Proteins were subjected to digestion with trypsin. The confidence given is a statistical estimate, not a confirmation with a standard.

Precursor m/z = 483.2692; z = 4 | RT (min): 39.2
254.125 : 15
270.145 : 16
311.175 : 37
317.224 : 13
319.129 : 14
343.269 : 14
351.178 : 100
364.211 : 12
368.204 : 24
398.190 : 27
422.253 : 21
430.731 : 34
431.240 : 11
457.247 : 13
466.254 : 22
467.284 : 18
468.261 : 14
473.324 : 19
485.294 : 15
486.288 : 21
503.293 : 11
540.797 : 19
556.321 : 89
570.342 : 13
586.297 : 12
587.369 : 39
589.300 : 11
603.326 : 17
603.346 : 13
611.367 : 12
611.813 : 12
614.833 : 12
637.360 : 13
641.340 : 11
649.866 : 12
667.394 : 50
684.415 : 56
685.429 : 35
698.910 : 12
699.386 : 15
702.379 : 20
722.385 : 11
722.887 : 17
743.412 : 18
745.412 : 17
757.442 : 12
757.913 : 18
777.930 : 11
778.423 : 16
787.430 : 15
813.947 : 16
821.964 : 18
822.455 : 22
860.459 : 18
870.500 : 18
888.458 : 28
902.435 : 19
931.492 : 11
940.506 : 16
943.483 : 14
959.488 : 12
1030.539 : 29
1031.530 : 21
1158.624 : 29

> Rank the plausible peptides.
TSVAGTVRKC(+57.02)WPNRVAK (almost certain)

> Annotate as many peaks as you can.
317.224 [y3 +VAK], 473.324 [y4 +R], 587.369 [y5 +N], 684.415 [y6 +P], 870.500 [y7 +W], 1030.539 [y8 +C(+57.02)], 1158.624 [y9 +K], 757.913 [y12(2+) +TVR], 821.964 [y14(2+) +AG], 570.342 [y5-17], 667.394 [y6-17], 777.930 [y13-17(2+)], 270.145 [b3-18], 614.833 [b11-18(2+)]